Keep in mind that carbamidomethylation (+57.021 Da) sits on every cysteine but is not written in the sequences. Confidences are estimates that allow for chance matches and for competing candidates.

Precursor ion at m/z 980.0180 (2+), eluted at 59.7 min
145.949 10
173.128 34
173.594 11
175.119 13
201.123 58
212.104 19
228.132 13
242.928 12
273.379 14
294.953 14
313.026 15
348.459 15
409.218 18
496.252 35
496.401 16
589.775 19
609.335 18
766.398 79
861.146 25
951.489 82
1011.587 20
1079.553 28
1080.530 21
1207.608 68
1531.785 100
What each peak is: 175.119 [y1 +R], 409.218 [y3 +SF], 496.252 [y4 +S], 609.335 [y5 +L], 951.489 [y9], 1079.553 [y10 +Q], 1207.608 [y11 +Q], 1531.785 [y14 +PNL], 766.398 [y14 2+], 201.123 [b2 +SL], 173.128 [a2], 212.104 [internal NP], 228.132 [internal LN]
Top hit: SLLNPNLQQGEGVLSSFR 99%
Mods: none
Molecular formula: C85H139N25O28
Mass error: -0.4 ppm
Intensity explained: 74%
Bond coverage: 9 of 17
Protein: Ankyrin repeat domain-containing protein 46 (ANKRD46, Q86W74)
Protein positions: 163-180
Measured neutral mass: 1958.021 Da
Order not fixed by the main ion series: S1-L2, L3-N4, P5-L7, G10-V13, S16-F17

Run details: Species of origin: Homo sapiens. The fragmentation method was HCD.